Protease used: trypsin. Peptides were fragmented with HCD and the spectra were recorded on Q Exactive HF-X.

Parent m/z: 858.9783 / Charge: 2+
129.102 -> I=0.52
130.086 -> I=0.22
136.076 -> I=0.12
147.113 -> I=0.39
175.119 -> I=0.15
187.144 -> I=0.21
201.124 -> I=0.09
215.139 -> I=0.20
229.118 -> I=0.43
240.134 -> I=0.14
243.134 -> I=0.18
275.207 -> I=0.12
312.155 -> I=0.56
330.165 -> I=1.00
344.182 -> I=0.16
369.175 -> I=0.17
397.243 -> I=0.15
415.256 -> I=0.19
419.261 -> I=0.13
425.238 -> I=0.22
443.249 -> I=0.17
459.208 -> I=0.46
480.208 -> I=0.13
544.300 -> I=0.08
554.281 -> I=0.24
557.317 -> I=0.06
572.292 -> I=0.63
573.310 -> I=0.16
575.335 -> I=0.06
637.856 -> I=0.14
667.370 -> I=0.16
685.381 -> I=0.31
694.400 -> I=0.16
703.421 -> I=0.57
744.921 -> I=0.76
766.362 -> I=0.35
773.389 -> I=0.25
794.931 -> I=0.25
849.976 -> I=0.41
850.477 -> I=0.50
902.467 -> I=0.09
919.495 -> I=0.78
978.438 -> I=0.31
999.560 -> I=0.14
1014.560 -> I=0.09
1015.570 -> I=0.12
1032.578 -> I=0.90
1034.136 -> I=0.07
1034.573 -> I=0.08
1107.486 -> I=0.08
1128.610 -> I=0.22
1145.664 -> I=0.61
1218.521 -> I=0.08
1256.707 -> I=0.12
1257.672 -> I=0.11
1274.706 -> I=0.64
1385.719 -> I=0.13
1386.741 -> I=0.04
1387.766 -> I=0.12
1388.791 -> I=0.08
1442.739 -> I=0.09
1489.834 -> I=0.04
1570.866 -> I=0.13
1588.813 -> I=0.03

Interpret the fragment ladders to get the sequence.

Precursor record: m/z 858.9783 | charge 2+ | neutral mass 1715.942 Da.

Series: y; read from: C-terminus; start: water plus a proton (19.018):
y1 147.113: +128.095 = K
y2 275.207: +128.094 = K
y4 419.261: +144.054 = maybe G + S; order not shown
y6 703.421: +284.160 = maybe Q + R; order not shown
y8 919.495: +216.074 = maybe C + L/I, or D + T, or E + S; order not shown
y9 1032.578: +113.083 = L/I
y10 1145.664: +113.086 = L/I
y11 1274.706: +129.042 = E
Whole peptide (MH+) minus the last y ion: 442.24 = an unassigned stretch

b fragments, read from the N-terminus, starting with one proton (1.007):
b2 229.118: +228.111 = maybe D + L/I, or E + V, or M + P; order not shown
b3 330.165: +101.047 = T
b4 443.249: +113.084 = L/I
b5 572.292: +129.043 = E
b6 685.381: +113.089 = L/I
b? 1385.719: +700.338 = an unassigned stretch
b? 1442.739: +57.020 = G
Last b ion to whole peptide (MH+, less water): 256.20 = tentatively K + K

Between the cleavages of b 1385.719 and y 419.261, by the precursor mass: 87.02 = S

Combined: (228.111 Da)TLELL(216.074 Da)(284.160 Da)SGKK. These steps give only the mass of each gap. Mass does not tell L from I, so L stands for either.

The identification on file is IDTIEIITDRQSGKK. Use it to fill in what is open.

- ID: calculated 228.111, observed 228.111
- TD: calculated 216.075, observed 216.074
- RQ: calculated 284.160, observed 284.160
Total: 1715.942 Da calculated, 1715.942 Da from the precursor.

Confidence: near certain
Fragment assignments:
129.102 → y(1)-H2O+
130.086 → y(1)-NH3+
147.113 → y(1)+
187.144 → internal TI-CO
201.124 → a(2)+
215.139 → internal TI
229.118 → b(2)+
243.134 → internal IE
275.207 → y(2)+
312.155 → b(3)-H2O+
330.165 → b(3)+
344.182 → internal TIE
415.256 → a(4)+
419.261 → y(4)+
425.238 → b(4)-H2O+
443.249 → b(4)+
459.208 → internal DTIE
544.300 → a(5)+
554.281 → b(5)-H2O+
572.292 → b(5)+
637.856 → y(11)++
667.370 → b(6)-H2O+
685.381 → b(6)+
694.400 → y(12)++
703.421 → y(6)+
744.921 → y(13)++
849.976 → prec-H2O++
850.477 → prec-H2O++ isotope
902.467 → y(8)-NH3+
919.495 → y(8)+
1014.560 → y(9)-H2O+
1032.578 → y(9)+
1145.664 → y(10)+
1257.672 → y(11)-NH3+
1274.706 → y(11)+
1385.719 → b(12)+
1442.739 → b(13)+